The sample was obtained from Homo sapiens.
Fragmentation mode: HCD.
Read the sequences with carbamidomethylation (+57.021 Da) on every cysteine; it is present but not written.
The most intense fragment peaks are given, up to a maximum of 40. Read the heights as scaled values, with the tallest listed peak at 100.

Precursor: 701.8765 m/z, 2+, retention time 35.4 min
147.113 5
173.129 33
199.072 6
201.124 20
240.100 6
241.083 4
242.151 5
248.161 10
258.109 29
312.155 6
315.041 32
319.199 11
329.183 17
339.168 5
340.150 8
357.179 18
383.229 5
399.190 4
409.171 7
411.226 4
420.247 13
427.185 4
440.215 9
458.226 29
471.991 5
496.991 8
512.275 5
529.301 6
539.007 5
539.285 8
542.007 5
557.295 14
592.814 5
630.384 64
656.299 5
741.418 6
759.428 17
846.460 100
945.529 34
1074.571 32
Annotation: y1 +K = 147.113, y2 +T = 248.161, y3 +A = 319.199, y4 +T = 420.247, y6 +PL = 630.384, y7 +E = 759.428, y8 +S = 846.460, y9 +V = 945.529, y10 +E = 1074.571, b2 +SL = 201.124, b3 +Q = 329.183, b4 +E = 458.226, b5 +V = 557.295, y7-H2O = 741.418, y11-H2O^2 = 592.814, b3-NH3 = 312.155, b4-H2O = 440.215, b5-H2O = 539.285, a2 = 173.129, a5 = 529.301, int(QE-H2O) = 240.100, int(LQ) = 242.151, int(QE) = 258.109, int(QEV-H2O) = 339.168, int(QEV) = 357.179, int(PLTA) = 383.229
Proposed sequence: SLQEVSEPLTATK
P(correct): 0.99
Theoretical neutral mass: 1401.7351 Da; Explained intensity: 83%; Cleavages seen: 10 of 12; Taxon: Homo sapiens; Precursor neutral mass: 1401.738 Da